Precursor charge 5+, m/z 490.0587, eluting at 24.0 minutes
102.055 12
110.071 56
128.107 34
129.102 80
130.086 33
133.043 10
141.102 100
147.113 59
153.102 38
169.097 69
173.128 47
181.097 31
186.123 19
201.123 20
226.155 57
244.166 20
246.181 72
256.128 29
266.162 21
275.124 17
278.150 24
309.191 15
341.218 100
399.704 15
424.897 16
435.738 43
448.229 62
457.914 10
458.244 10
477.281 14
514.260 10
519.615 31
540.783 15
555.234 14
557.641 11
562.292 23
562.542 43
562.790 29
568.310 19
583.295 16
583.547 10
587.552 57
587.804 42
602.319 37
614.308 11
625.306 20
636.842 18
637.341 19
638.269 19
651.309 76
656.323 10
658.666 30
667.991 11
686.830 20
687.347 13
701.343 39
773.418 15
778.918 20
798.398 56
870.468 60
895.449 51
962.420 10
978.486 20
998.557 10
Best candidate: VTSK[Carbamidomethyl]C[Carbamidomethyl]GSLGNIHHKPGGGQVEVK (30%); something else (70%)
Observed mass: 2445.257 Da
Peaks accounted for:
mz,ion
102.055,immonium E
110.071,immonium H
129.102,y1-H2O+
130.086,y1-NH3+
133.043,immonium C(cam)
147.113,y1+
173.128,a2+
201.123,b2+
246.181,y2+
424.897,y12+++
435.738,y9++
519.615,y15+++
568.310,y11++
587.804,b11++
636.842,y12++
637.341,y12++ 13C
656.323,b12++
658.666,y19+++
773.418,y8+
778.918,y15++
870.468,y9+
978.486,b19-NH3++
998.557,y10+

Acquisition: Sample from Homo sapiens. Recombinant human tau 0N4R was phosphorylated in vitro by PKA followed by either GSK-3beta or SAPK4 to produce hyperphosphorylated tau. Phosphorylation sites were mapped by LC-MS/MS in three independent experiments for each kinase combination. Experimental condition: material: recombinant tau 0N4R protein; genotype: wild type tau; treatment: PKA then SAPK4 phosphorylation. Peptides were generated by digestion with trypsin. The instrument in this experiment was Q Exactive.